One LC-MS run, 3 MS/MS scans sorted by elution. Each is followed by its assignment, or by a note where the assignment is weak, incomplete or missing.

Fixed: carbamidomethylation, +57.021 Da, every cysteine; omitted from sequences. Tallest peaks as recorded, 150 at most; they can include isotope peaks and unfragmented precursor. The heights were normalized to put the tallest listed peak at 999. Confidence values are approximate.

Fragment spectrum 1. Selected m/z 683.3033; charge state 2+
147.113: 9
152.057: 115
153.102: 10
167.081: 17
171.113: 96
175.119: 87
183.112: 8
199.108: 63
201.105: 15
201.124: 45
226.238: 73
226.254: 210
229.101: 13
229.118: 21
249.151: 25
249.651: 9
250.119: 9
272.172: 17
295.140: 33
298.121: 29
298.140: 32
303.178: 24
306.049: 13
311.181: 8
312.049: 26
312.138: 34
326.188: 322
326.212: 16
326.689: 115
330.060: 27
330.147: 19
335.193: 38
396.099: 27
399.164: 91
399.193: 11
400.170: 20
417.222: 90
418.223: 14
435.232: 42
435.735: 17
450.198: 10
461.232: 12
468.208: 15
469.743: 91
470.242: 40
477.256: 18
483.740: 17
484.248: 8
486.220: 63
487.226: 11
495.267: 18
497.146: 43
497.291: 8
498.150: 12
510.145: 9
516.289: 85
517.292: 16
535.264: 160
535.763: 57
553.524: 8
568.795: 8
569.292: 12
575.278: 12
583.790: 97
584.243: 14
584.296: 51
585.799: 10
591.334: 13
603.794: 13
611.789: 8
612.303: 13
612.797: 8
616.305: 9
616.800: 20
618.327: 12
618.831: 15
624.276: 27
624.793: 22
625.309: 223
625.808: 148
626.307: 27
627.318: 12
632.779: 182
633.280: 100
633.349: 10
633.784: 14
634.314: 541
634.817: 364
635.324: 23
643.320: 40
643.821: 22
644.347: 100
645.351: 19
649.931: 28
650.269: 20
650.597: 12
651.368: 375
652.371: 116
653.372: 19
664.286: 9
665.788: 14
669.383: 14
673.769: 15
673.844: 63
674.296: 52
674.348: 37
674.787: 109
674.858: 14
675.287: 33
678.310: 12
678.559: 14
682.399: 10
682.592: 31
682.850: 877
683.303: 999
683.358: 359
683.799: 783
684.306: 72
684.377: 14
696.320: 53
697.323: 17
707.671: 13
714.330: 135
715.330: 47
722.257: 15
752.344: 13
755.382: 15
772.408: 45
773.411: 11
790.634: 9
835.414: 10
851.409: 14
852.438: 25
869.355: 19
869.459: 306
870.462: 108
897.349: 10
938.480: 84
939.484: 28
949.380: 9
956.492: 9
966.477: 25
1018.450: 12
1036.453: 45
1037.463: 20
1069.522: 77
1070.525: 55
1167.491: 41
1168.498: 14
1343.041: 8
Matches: {"TPMS[Phospho]PQQVNQR": 0.99}
Mass error: +0.9 ppm | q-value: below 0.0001
Ion assignments: 175.119 y1; 303.178 y2; 417.222 y3; 516.289 y4; 644.347 y5; 772.408 y6; 869.459 y7; 435.232 y7++; 1036.453 y8; 1167.491 y9; 632.779 y10++; 199.108 b2; 330.147 b3; 497.146 b4; 722.257 b6; 949.380 b8; 627.318 y5-NH3; 755.382 y6-NH3; 852.438 y7-NH3; 938.480 y8-H3PO4; 1018.450 y8-H2O; 469.743 y8-H3PO4++; 1069.522 y9-H3PO4; 535.264 y9-H3PO4++; 583.790 y10-H3PO4++; 312.138 b3-H2O; 624.276 b6-H3PO4; 752.344 b7-H3PO4; 851.409 b8-H3PO4; 171.113 a2; 634.314 prec-H3PO4++; 674.296 prec-H2O++; 674.787 prec-NH3++; 683.303 prec++; 201.105 int. PM-CO; 229.101 int. PM; 396.099 int. PMS[Phospho]; 418.223 y3 13C; 435.735 y7++ 13C; 470.242 y8-H3PO4++ 13C; 498.150 b4 13C; 517.292 y4 13C; 535.763 y9-H3PO4++ 13C; 584.296 y10-H3PO4++ 13C; 633.280 y10++ 13C; 633.784 y10++ 13C2; 634.817 prec-H3PO4++ 13C; 635.324 prec-H3PO4++ 13C2; 645.351 y5 13C; 675.287 prec-NH3++ 13C; 683.799 prec++ 13C; 684.306 prec++ 13C2; 773.411 y6 13C; 870.462 y7 13C; 939.484 y8-H3PO4 13C; 1037.463 y8 13C; 1070.525 y9-H3PO4 13C; 1168.498 y9 13C

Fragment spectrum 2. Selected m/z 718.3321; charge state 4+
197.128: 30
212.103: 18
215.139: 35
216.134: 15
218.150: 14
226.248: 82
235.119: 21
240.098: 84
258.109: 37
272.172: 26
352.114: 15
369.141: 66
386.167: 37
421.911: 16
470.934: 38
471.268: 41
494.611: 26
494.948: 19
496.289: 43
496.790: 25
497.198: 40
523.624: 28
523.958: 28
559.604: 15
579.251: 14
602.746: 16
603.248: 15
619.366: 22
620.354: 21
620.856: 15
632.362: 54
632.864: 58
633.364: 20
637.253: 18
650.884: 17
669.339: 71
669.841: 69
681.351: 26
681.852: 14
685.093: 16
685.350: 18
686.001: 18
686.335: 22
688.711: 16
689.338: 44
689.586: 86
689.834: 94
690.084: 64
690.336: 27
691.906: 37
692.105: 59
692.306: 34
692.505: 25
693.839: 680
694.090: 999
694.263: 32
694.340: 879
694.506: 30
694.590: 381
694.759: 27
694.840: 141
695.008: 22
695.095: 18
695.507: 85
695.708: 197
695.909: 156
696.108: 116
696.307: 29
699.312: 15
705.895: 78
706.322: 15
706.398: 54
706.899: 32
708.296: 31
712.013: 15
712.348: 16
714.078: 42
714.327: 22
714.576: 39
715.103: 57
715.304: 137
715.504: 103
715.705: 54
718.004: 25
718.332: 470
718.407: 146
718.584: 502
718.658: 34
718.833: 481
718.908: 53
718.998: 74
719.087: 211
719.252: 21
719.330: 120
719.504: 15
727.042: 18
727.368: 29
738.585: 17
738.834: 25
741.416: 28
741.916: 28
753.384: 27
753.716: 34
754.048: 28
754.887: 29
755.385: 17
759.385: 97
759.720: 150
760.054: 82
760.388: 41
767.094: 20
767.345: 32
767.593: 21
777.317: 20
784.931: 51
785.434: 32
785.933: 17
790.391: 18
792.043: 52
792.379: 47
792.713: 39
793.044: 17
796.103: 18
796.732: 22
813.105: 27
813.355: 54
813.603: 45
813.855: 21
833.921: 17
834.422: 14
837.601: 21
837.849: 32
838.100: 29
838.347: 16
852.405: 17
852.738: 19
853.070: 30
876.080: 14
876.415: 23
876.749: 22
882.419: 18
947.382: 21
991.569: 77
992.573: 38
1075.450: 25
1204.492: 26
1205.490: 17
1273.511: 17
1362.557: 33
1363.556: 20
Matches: {"[Gln->pyro-Glu]-QQEQPHTDQESAFGSKPS[Phospho]PARPVSAK": 0.65, "[Gln->pyro-Glu]-QQEQPHTDQESAFGSKPSPARPVS[Phospho]AK": 0.25}
Ion assignments under the best match: 218.150 y2; 681.351 y13++; 754.887 y14++; 833.921 y16++; 792.043 y22+++; 240.098 b2; 369.141 b3; 497.198 b4; 947.382 b8; 1075.450 b9; 1204.492 b10; 602.746 b10++; 1362.557 b12; 991.569 y10-H3PO4; 496.289 y10-H3PO4++; 632.362 y13-H3PO4++; 705.895 y14-H3PO4++; 741.416 y15-H3PO4++; 784.931 y16-H3PO4++; 352.114 b3-NH3; 1273.511 b11-H2O; 637.253 b11-H2O++; 212.103 a2; 693.839 prec-H3PO4++++; 714.078 prec-NH3++++; 718.332 prec++++; 386.167 int. QEQ; 579.251 int. PHTDQ; 708.296 int. PHTDQE; 496.790 y10-H3PO4++ 13C; 603.248 b10++ 13C; 632.864 y13-H3PO4++ 13C; 633.364 y13-H3PO4++ 13C2; 681.852 y13++ 13C; 694.090 prec-H3PO4++++ 13C; 694.340 prec-H3PO4++++ 13C2; 694.590 prec-H3PO4++++ 13C3; 706.398 y14-H3PO4++ 13C; 706.899 y14-H3PO4++ 13C2; 714.327 prec-NH3++++ 13C; 714.576 prec-NH3++++ 13C2; 718.584 prec++++ 13C; 718.833 prec++++ 13C2; 719.087 prec++++ 13C3; 741.916 y15-H3PO4++ 13C; 755.385 y14++ 13C; 785.434 y16-H3PO4++ 13C; 785.933 y16-H3PO4++ 13C2; 792.379 y22+++ 13C; 792.713 y22+++ 13C2; 793.044 y22+++ 13C3; 834.422 y16++ 13C; 992.573 y10-H3PO4 13C; 1205.490 b10 13C; 1363.556 b12 13C

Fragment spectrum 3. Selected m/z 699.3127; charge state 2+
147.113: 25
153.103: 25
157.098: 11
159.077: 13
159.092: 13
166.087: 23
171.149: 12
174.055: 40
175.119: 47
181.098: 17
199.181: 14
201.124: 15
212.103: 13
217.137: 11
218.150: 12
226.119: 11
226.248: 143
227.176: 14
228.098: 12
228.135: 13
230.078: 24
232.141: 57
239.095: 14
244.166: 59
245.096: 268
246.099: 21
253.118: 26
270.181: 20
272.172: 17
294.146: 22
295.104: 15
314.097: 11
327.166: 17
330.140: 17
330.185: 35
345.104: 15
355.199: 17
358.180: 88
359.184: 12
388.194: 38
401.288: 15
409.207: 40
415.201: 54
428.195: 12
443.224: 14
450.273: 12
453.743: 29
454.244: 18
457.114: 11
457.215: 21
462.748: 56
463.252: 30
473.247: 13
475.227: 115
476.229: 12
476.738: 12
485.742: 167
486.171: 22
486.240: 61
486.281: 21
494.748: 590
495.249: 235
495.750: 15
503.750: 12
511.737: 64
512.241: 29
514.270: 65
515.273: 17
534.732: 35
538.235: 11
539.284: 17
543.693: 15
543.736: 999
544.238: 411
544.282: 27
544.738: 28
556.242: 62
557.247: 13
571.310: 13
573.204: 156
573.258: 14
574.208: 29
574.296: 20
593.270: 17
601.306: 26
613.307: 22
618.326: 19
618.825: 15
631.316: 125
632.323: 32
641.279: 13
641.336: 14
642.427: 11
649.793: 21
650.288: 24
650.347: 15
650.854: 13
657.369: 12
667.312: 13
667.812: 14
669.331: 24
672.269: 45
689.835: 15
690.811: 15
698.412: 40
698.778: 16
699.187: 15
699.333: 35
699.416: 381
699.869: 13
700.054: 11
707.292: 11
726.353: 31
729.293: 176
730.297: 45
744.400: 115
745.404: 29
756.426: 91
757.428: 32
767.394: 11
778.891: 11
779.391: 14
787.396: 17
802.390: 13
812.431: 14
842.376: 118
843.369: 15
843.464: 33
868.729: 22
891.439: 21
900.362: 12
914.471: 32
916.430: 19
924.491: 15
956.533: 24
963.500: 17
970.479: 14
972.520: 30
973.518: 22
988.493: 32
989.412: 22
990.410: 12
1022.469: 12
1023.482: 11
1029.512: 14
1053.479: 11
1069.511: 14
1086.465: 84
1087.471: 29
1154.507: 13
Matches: {"[Gln->pyro-Glu]-QTVPM[Oxidation]LGVSSS[Phospho]GR": 0.60, "[Gln->pyro-Glu]-QTVPM[Oxidation]LGVSS[Phospho]SGR": 0.40}
Ion assignments under the best match: 175.119 y1; 232.141 y2; 486.171 y4; 573.204 y5; 672.269 y6; 729.293 y7; 842.376 y8; 989.412 y9; 1086.465 y10; 543.736 y10++; 593.270 y11++; 409.207 b4; 556.242 b5; 669.331 b6; 726.353 b7; 388.194 y4-H3PO4; 475.227 y5-H3PO4; 574.296 y6-H3PO4; 631.316 y7-H3PO4; 744.400 y8-H3PO4; 891.439 y9-H3PO4; 988.493 y10-H3PO4; 1022.469 y10-CH4SO; 494.748 y10-H3PO4++; 511.737 y10-CH4SO++; 534.732 y10-H2O++; 544.282 y11-H3PO4++; 294.146 b3-H2O; 538.235 b5-H2O; 641.336 a6; 667.312 prec-CH4SO++; 157.098 int. GV; 201.124 int. TV; 245.096 int. PM[Oxidation]; 270.181 int. LGV; 358.180 int. PM[Oxidation]L; 415.201 int. PM[Oxidation]LG; 514.270 int. PM[Oxidation]LGV; 246.099 int. PM[Oxidation] 13C; 359.184 int. PM[Oxidation]L 13C; 476.229 y5-H3PO4 13C; 495.249 y10-H3PO4++ 13C; 495.750 y10-H3PO4++ 13C2; 512.241 y10-CH4SO++ 13C; 515.273 int. PM[Oxidation]LGV 13C; 544.238 y10++ 13C; 544.738 y10++ 13C2; 557.247 b5 13C; 574.208 y5 13C; 632.323 y7-H3PO4 13C; 667.812 prec-CH4SO++ 13C; 730.297 y7 13C; 745.404 y8-H3PO4 13C; 990.410 y9 13C; 1087.471 y10 13C

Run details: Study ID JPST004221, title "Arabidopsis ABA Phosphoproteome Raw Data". Sample organism: Arabidopsis thaliana. Phosphopeptides enriched by HAMMOC (hydroxy acid-modified metal oxide chromatography); label-free quantification by data-dependent acquisition on a Q Exactive. Recorded for this sample: strain: Col-0; genotype: wild type; material: shoot; treatment: abscisic acid (ABA); dose: 50 µM; time: 90 min; extract: phosphopeptide enrichment (HAMMOC). Proteins were cut into peptides with trypsin. MS/MS on Q Exactive, fragmentation by HCD.